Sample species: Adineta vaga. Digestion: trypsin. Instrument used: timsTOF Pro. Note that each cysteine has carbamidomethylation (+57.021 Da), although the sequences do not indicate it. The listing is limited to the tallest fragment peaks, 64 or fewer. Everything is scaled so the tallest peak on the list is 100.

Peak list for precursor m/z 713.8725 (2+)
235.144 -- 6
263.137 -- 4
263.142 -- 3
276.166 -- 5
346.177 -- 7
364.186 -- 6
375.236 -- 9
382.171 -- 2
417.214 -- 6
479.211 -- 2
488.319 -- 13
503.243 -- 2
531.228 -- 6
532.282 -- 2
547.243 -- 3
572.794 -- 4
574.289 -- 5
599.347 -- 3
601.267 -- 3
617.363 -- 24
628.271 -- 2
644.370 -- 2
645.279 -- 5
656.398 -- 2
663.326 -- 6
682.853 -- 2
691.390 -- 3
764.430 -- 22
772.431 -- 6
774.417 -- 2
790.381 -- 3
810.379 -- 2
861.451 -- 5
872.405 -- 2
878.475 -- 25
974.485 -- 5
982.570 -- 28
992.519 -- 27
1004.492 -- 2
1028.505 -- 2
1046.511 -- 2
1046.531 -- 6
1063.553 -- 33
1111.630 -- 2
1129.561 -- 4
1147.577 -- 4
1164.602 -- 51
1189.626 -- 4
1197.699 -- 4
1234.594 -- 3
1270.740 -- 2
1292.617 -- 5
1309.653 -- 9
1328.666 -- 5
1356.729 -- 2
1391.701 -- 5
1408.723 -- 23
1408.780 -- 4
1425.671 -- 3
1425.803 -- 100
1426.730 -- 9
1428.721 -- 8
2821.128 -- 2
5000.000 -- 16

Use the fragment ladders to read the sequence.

Neutral mass 1425.730 Da (precursor m/z 713.8725, 2+).

y-ion ladder, read starting at the C-terminus, from H2O plus a proton (19.018):
y2 276.166: +257.148 = a gap (could be E + K, or R + T, in either order)
y3 375.236: +99.070 = V
y4 488.319: +113.083 = L/I
y5 617.363: +129.044 = E
y6 764.430: +147.067 = F
y7 878.475: +114.045 = N
y8 992.519: +114.044 = N
y9 1063.553: +71.034 = A
y10 1164.602: +101.049 = T
What remains between the final y ion and the whole peptide (MH+)? 262.14 = a gap (could be V + Y, in either order)

b series, N-terminal residue first, counted from a proton (1.007):
b2 263.137: +262.130 = a gap (could be V + Y, in either order)
b3 364.186: +101.049 = T
b? 810.379: +446.193 = residues not identified by this step

Combined: <gap 262.130>TANNFELV<gap 257.148>. These steps give only the mass of each gap. Mass does not tell L from I, so L stands for either.

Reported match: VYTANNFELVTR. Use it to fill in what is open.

- VY: calculated 262.132, observed 262.130
- TR: calculated 257.149, observed 257.148
Peptide mass: 1425.725 Da (calculated).

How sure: 99%
Annotation: a2 = 235.144, b2 = 263.137, y2 = 276.166, b3-H2O = 346.177, b3 = 364.186, y3 = 375.236, b4-H2O = 417.214, y4 = 488.319, y9²⁺ = 532.282, y10-NH3²⁺ = 574.289, y5-H2O = 599.347, y5 = 617.363, y6 = 764.430, b7 = 810.379, y7-NH3 = 861.451, y7 = 878.475, y8 = 992.519, y9-NH3 = 1046.531, y9 = 1063.553, y10-NH3 = 1147.577, y10 = 1164.602, y11-H2O = 1309.653, prec = 1426.730